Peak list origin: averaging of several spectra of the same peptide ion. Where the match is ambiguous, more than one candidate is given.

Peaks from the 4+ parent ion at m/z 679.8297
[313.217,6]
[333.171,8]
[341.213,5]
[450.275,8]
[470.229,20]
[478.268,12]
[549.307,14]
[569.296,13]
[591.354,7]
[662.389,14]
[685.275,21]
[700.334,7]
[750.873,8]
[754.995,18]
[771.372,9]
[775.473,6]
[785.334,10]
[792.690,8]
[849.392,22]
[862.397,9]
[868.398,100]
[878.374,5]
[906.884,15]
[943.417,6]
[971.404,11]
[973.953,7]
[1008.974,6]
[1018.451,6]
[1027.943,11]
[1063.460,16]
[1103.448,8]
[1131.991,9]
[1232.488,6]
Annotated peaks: 333.171 = y3, 470.229 = y4, 569.296 = y5, 700.334 = y6, 771.372 = y7, 943.417 = y9, 1103.448 = y10, 1232.488 = y11, 685.275 = y12^2+, 785.334 = y14^2+, 878.374 = y15^2+, 906.884 = y16^2+, 971.404 = y17^2+, 1027.943 = y18^2+, 1063.460 = y19^2+, 1131.991 = y20^2+, 754.995 = y20^3+, 792.690 = y21^3+, 849.392 = y23^3+, 868.398 = y24^3+, 341.213 = b4, 591.354 = b6, 662.389 = b7, 775.473 = b8, 1008.974 = b19^2+, 313.217 = a4
Candidates, best first:
1. IGGILHALEGWTVHEC[Carbamidomethyl]GDAMVHADK, 99%
Mods: carbamidomethylation on C16 | Formula: C118H182N34O36S2 | Calculated monoisotopic mass: 2715.2897 Da | Share of listed intensity explained: 85% | Order not shown by the fragments: G3-I4, T12-V13, G17-D18, A23-K25

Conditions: Sample species: Zea mays. Dissociation method: CID.